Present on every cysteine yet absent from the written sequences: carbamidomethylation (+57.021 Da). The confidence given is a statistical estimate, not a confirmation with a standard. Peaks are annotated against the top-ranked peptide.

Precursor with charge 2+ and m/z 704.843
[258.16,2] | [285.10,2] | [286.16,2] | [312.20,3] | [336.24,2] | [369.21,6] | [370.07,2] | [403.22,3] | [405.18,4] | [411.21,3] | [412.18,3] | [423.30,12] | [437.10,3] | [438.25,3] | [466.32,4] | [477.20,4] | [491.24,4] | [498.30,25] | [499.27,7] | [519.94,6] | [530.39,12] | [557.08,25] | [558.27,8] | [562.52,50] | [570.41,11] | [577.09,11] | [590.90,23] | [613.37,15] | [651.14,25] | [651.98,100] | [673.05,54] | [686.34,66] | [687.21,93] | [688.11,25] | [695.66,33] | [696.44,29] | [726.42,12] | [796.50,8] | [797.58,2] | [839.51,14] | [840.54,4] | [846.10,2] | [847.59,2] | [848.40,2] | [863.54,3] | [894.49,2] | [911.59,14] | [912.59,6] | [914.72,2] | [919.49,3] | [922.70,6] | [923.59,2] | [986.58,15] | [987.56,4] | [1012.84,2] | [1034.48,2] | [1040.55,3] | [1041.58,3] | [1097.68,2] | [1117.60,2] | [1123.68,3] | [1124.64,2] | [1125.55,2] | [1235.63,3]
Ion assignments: 312.20 [y2 +HR], 369.21 [y3 +G], 498.30 [y4 +E], 613.37 [y5 +D], 726.42 [y6 +I], 839.51 [y7 +I], 986.58 [y8 +M(ox)], 1123.68 [y9 +H], 562.52 [y9(2+)], 286.16 [b2 +WV], 423.30 [b3 +H], 570.41 [b4 +M(ox)], 796.50 [b6 +II], 911.59 [b7 +D], 1040.55 [b8 +E], 1097.68 [b9 +G], 405.18 [b3-H2O], 258.16 [a2], 695.66 [precursor-H2O(2+)], 370.07 [y3+i], 499.27 [y4+i], 797.58 [b6+i], 840.54 [y7+i], 912.59 [b7+i], 987.56 [y8+i], 1124.64 [y9+i]
Candidate peptides:
1. WVHM(ox)IIDEGHR [firm]
PTMs: oxidation on M4
Cleavages seen: 8 of 10
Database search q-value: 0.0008
From protein: Transcription regulatory protein SNF2 (SNF2, P22082)
Position in protein: 888-898
Taxon: Saccharomyces cerevisiae
Observed mass: 1407.671 Da
Residues the ladder does not order: W1-V2, H10-R11

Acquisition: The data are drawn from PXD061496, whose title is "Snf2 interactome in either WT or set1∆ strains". The biological material was derived from Saccharomyces cerevisiae. Conditions of this sample: material: Snf2-GFP affinity purification; extract: GFP nanobody pull-down, in-gel trypsin digest. The digesting enzyme was trypsin. Instrument used: Orbitrap Fusion. Fragment masses are of low resolution, good to about 0.5 m/z.